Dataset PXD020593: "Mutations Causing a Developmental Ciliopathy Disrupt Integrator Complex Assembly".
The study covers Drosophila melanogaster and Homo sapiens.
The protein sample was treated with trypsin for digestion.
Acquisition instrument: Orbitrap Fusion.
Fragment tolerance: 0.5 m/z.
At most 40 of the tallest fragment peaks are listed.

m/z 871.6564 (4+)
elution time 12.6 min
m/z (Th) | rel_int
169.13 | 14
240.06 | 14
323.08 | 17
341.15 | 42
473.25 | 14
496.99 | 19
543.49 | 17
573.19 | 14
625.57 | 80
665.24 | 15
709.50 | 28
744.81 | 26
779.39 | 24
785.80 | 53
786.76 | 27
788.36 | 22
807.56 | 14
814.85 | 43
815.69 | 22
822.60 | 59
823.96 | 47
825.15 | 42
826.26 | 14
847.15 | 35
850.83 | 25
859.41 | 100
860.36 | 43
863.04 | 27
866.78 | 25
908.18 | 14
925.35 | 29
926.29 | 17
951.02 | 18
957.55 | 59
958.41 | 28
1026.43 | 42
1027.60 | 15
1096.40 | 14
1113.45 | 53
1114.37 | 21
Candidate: HM(+15.99)ASSHSAPAQQPAASAAPVPSSSVSTTSQNSSSSK
Probability: 0.90
Mods: oxidation on M2; Chemical formula: C140H227N45O57S; Calculated mass: 3482.5968 Da; Precursor mass error: -0.1 ppm; Explained intensity: 54%; Protein match: LD23810p (CG9346, Q7K0X5); Taxon: Drosophila melanogaster; Order not fixed by the main ion series: H1-Q12, P13-A14, P21-V25, T28-K36
Assigned peaks:
mz,ion
573.19,b18+++
625.57,b12++
709.50,b14++
744.81,b15++
785.80,y16++
788.36,b16++
823.96,b17++
850.83,b18-NH3++ or b18-H2O++
859.41,b18++
908.18,b19++
925.35,y9
926.29,y9 iso1
957.55,b20++
1026.43,y10
1027.60,y10 iso1
1096.40,y11-NH3
1113.45,y11
1114.37,y11 iso1